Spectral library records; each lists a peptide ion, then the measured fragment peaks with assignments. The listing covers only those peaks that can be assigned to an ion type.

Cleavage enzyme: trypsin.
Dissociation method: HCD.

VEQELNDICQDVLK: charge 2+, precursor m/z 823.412
129.1026, 184 = y1-H2O
130.0865, 166 = y1-NH3
147.1130, 337 = y1
201.1236, 588 = a2
228.1348, 99 = int(LN)
229.1184, 545 = b2
230.0786, 90 = int(ND)
230.1133, 256 = int(EQ-CO)
232.0753, 94 = int(CQ)
240.0982, 516 = int(EQ-H2O)
258.1086, 679 = int(EQ)
260.1972, 293 = y2
343.1620, 261 = int(LND)
347.1022, 217 = int(CQD)
353.1833, 87 = int(QEL-H2O)
357.1774, 503 = b3
359.2650, 196 = y3
369.1407, 281 = int(EQE-H2O)
371.1919, 132 = int(QEL)
387.1514, 174 = int(EQE)
446.1713, 210 = int(NDIC)
460.1873, 99 = int(DICQ)
474.2944, 227 = y4
486.2198, 357 = b4
602.3486, 206 = y5
700.3496, 253 = y12-H2O 2+
705.3600, 815 = y6
818.4462, 425 = y7
933.4706, 441 = y8
1030.4935, 159 = y9-NH3
1047.5153, 999 = y9
1160.5986, 646 = y10
1289.6423, 399 = y11
1400.6823, 171 = y12-NH3
1417.7003, 115 = y12
Posterior probability: 0.99

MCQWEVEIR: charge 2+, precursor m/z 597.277
84.0452, 604 = imm. E-H2O
86.0972, 812 = imm. L/I
101.0715, 998 = imm. Q
102.0556, 179 = imm. E
104.0534, 999 = imm. M
158.0925, 107 = y1-NH3
159.0919, 184 = imm. W
175.1193, 489 = y1
201.1233, 93 = int(EV-CO)
207.0624, 333 = a2
211.1078, 62 = int(EV-H2O)
229.1186, 119 = int(EV)
232.0758, 144 = int(CQ)
235.0574, 195 = b2
271.1773, 62 = y2-NH3
288.2032, 633 = y2
298.1177, 112 = int(WE-H2O)
316.1285, 67 = int(WE)
363.1160, 291 = b3
417.2456, 277 = y3
471.2464, 304 = y7-H2O 2+
516.3153, 494 = y4
627.3486, 115 = y5-H2O
645.3568, 717 = y5
831.4360, 940 = y6
942.4673, 183 = y7-NH3
959.4958, 176 = y7
1062.5046, 339 = y8
Posterior probability: 0.99

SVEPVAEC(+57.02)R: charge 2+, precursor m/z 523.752
84.0451, 42 = imm. E-H2O
102.0556, 107 = imm. E
112.0873, 16 = imm. R-NH3
143.1182, 16 = int(VA-CO)
158.0925, 20 = y1-NH3
159.1130, 999 = a2
169.1336, 150 = int(PV-CO)
171.1129, 27 = int(VA)
175.1192, 85 = y1
187.1080, 541 = b2
197.1287, 97 = int(PV)
201.0871, 15 = int(AE)
201.1235, 12 = int(VE-CO)
209.0919, 70 = int(EP-H2O)
227.1024, 14 = int(EP)
229.1182, 20 = int(VE)
268.1673, 19 = int(PVA)
298.1402, 12 = b3-H2O
316.1501, 43 = b3
317.6528, 22 = y5 2+
318.1217, 25 = y2-NH3
335.1497, 179 = y2
366.1792, 214 = y6 2+
397.2095, 17 = int(EPVA)
464.1929, 108 = y3
518.2031, 19 = y4-NH3
535.2297, 366 = y4
634.2972, 152 = y5
714.3266, 26 = y6-NH3
731.3508, 666 = y6
842.3884, 41 = y7-H2O
860.3940, 155 = y7
Posterior probability: 0.99